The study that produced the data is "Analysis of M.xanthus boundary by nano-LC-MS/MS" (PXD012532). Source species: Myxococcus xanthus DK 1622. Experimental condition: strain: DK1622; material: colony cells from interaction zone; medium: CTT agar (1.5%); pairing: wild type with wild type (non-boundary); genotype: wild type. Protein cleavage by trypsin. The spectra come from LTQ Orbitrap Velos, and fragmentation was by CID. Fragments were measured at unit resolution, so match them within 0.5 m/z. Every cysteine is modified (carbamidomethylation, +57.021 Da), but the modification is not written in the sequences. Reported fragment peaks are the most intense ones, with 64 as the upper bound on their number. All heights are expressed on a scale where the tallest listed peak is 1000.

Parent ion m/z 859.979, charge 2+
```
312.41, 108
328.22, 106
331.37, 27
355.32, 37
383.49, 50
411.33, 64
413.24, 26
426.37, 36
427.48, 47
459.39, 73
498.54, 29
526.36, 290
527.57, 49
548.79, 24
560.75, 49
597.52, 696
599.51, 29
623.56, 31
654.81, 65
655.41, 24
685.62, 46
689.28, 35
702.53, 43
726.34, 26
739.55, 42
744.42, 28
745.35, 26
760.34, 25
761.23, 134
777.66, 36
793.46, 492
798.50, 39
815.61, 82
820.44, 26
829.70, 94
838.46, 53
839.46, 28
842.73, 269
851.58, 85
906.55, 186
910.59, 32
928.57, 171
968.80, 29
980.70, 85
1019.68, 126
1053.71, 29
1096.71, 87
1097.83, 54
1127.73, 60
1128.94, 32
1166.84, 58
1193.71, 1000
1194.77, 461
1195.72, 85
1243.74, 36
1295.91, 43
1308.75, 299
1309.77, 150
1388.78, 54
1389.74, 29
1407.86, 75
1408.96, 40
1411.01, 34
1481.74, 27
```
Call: VVLVDPPGSGLFTYVR, 99%
Elemental formula: C81H127N19O22 | Intensity explained: 56% | Cleavages seen: 7 of 15 | From protein: Cysteine synthase (MXAN_4171, Q1D4S7) | Residues: 201-216 | Species: Myxococcus xanthus | Observed mass: 1717.943 Da
Fragment assignments: 798.50 [y6] | 1096.71 [y10] | 1193.71 [y11] | 597.52 [y11++] | 1308.75 [y12] | 1407.86 [y13] | 761.23 [y14++] | 312.41 [b3] | 411.33 [b4] | 526.36 [b5] | 623.56 [b6] | 777.66 [b8] | 838.46 [y7-NH3] | 702.53 [b7-H2O] | 383.49 [a4] | 498.54 [a5] | 839.46 [y7-NH3 isotope] | 1097.83 [y10 isotope] | 1194.77 [y11 isotope] | 1309.77 [y12 isotope] | 1408.96 [y13 isotope]